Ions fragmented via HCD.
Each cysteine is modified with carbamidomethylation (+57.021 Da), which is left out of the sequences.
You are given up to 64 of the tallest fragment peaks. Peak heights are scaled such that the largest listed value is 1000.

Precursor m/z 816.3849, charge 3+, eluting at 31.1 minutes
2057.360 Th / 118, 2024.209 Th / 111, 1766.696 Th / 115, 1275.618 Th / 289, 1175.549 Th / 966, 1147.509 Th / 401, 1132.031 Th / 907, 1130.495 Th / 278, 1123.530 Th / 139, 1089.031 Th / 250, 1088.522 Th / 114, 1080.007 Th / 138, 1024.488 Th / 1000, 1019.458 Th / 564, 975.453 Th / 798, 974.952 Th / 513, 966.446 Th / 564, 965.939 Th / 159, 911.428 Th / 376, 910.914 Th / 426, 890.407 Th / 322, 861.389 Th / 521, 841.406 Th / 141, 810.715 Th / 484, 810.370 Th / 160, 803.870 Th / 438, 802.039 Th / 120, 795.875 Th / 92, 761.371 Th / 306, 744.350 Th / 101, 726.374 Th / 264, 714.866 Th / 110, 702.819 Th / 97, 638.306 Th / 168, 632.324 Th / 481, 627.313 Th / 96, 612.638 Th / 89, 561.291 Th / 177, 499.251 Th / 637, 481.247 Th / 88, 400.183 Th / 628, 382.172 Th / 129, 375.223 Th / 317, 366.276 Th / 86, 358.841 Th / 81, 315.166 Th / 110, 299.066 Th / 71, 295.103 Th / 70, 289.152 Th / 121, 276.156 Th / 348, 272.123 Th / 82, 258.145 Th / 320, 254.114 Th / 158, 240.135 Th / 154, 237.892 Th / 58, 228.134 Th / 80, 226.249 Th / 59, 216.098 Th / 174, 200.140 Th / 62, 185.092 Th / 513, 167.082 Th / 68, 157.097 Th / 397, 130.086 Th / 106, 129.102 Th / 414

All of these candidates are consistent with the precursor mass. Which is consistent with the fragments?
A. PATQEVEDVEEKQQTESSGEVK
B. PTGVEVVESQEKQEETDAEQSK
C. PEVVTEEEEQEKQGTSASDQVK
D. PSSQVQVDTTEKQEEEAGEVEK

The peptide is PSSQVQVDTTEKQEEEAGEVEK (D). Ion types: b and y; matched: 3 for A, 1 for B, 1 for C and 26 for D.

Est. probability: 99%
Ion assignments: 276.156 -> y2 | 375.223 -> y3 | 561.291 -> y5 | 632.324 -> y6 | 761.371 -> y7 | 890.407 -> y8 | 1019.458 -> y9 | 1147.509 -> y10 | 1275.618 -> y11 | 638.306 -> y11++ | 702.819 -> y12++ | 803.870 -> y14++ | 861.389 -> y15++ | 910.914 -> y16++ | 974.952 -> y17++ | 1024.488 -> y18++ | 1088.522 -> y19++ | 1132.031 -> y20++ | 1175.549 -> y21++ | 185.092 -> b2 | 272.123 -> b3 | 400.183 -> b4 | 499.251 -> b5 | 627.313 -> b6 | 726.374 -> b7 | 841.406 -> b8 | 129.102 -> y1-H2O | 130.086 -> y1-NH3 | 258.145 -> y2-H2O | 744.350 -> y7-NH3 | 1130.495 -> y10-NH3 | 965.939 -> y17-H2O++ | 966.446 -> y17-NH3++ | 1080.007 -> y19-NH3++ | 1123.530 -> y20-NH3++ | 167.082 -> b2-H2O | 254.114 -> b3-H2O | 382.172 -> b4-H2O | 481.247 -> b5-H2O | 157.097 -> a2 | 810.370 -> parent-H2O+++ | 810.715 -> parent-NH3+++ | 200.140 -> QV-CO internal | 216.098 -> SQ internal | 228.134 -> QV internal | 315.166 -> SQV internal | 975.453 -> y17++ isotope | 1089.031 -> y19++ isotope